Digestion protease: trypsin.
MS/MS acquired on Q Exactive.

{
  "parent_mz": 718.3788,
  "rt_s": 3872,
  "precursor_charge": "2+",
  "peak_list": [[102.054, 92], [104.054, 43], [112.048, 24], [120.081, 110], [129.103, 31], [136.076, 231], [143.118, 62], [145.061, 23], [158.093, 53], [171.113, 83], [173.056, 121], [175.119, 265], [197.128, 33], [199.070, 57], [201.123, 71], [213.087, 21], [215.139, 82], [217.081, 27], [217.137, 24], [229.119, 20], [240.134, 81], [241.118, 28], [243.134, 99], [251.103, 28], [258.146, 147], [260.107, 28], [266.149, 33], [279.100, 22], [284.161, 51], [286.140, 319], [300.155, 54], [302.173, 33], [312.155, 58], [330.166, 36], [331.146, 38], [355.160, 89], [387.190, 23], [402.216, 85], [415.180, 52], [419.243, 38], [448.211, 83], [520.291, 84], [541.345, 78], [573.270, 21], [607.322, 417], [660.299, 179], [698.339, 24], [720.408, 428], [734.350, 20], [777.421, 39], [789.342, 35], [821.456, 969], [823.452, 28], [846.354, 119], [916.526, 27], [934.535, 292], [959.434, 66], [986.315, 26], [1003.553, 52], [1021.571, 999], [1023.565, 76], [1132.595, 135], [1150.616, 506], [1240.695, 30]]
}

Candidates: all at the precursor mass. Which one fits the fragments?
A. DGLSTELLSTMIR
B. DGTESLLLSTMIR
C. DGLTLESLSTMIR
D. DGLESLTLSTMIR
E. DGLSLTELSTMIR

Result: D, DGLESLTLSTMIR. A count of matched b and y ions gives 8 for A, 6 for B, 9 for C, 12 for D and 8 for E.

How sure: 0.99
Explained peaks: 175.12 -> y1; 419.24 -> y3; 520.29 -> y4; 607.32 -> y5; 720.41 -> y6; 821.46 -> y7; 934.54 -> y8; 1021.57 -> y9; 1150.62 -> y10; 173.06 -> b2; 286.14 -> b3; 415.18 -> b4; 158.09 -> y1-17; 402.22 -> y3-17; 916.53 -> y8-18; 1003.55 -> y9-18; 1132.60 -> y10-18; 698.34 -> b7-18; 145.06 -> a2; 258.15 -> a3; 387.19 -> a4; 143.12 -> int GL-28; 171.11 -> int GL; 197.13 -> int LT-18; 199.07 -> int ES-18; 201.12 -> int SL; 215.14 -> int LT; 217.08 -> int ES; 243.13 -> int LE; 284.16 -> int SLT-18; 300.16 -> int GLE; 302.17 -> int SLT; 312.16 -> int LES-18; 330.17 -> int LES; 102.05 -> imm E; 104.05 -> imm M
Probable second peptide in the scan: VC(+57.02)AIEVLDYELGEPDESGR [z=3] - 260.11 -> b2; 331.15 -> b3; 573.27 -> b5; 660.30 -> y6; 789.34 -> y7; 846.35 -> y8